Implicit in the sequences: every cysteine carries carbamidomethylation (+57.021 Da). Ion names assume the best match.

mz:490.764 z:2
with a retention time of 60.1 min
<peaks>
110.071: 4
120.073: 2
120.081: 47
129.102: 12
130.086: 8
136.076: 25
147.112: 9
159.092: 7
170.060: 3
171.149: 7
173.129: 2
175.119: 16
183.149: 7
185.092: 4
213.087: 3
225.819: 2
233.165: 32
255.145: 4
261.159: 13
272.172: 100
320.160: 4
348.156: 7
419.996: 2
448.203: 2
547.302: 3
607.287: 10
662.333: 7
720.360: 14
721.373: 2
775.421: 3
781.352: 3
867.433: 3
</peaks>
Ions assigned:
272.17 y2
120.08 F immonium
233.17 a2
136.08 Y immonium
175.12 y1
720.36 y6
261.16 b2
607.29 y5
255.15 y2-NH3
185.09 internal DP-CO
867.43 y7
213.09 internal DP
Peptide: IFIGYDPR (secure)
Mods: none
Formula: C47H69N11O12
Theoretical neutral mass: 979.5127 Da
Bonds covered: 5 of 7
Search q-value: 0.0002
Source protein: Protein CDI (LOC101245769, A0A3Q7GXG0)
Residues: 14-21
Taxon: Solanum lycopersicum

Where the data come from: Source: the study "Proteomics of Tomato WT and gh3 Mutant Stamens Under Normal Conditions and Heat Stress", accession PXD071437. The sample was sourced from Solanum lycopersicum. Recorded for this sample: strain: Micro-Tom; material: stamens from 10 mm floral buds. Digestion of the proteins employed trypsin. Mass spectrometer: Q Exactive.